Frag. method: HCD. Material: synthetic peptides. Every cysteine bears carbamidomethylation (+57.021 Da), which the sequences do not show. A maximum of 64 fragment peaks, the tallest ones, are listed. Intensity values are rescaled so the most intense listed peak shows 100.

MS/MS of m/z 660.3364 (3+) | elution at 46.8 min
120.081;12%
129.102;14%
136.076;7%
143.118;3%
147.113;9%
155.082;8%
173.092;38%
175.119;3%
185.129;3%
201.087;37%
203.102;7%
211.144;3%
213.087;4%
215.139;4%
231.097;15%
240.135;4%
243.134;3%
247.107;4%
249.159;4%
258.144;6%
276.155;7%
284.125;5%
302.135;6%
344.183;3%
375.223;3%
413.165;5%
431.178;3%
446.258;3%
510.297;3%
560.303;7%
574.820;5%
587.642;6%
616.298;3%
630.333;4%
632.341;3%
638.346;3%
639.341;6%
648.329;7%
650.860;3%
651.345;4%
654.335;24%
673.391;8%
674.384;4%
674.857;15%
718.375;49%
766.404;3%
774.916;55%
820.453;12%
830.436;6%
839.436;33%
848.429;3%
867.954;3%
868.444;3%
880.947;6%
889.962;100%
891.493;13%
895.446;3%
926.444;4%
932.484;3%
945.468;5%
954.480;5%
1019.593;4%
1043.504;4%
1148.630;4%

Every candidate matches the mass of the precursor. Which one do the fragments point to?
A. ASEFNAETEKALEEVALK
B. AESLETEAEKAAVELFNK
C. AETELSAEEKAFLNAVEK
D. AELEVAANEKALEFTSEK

C
The b and y ion matches total 2 for A, 12 for B, 22 for C and 6 for D.

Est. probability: 0.99
Fragment ions: y1 = 147.113, y2 = 276.155, y3 = 375.223, y4 = 446.258, y5 = 560.303, y6 = 673.391, y7 = 820.453, y8 = 891.493, y9 = 1019.593, y9^2+ = 510.297, y10 = 1148.630, y10^2+ = 574.820, y11^2+ = 639.341, y12^2+ = 674.857, y13^2+ = 718.375, y14^2+ = 774.916, y15^2+ = 839.436, y16^2+ = 889.962, y17^2+ = 954.480, b2 = 201.087, b3 = 302.135, b4 = 431.178, y1-18 = 129.102, y2-18 = 258.144, y11-18^2+ = 630.333, y14-17^2+ = 766.404, y15-18^2+ = 830.436, b3-18 = 284.125, b4-18 = 413.165, a2 = 173.092, prec-18^3+ = 654.335, int. ET-28 = 203.102, int. ET-18 = 213.087, int. EL-28 = 215.139, int. ET = 231.097, int. EL = 243.134, int. TEL = 344.183, Imm-F = 120.081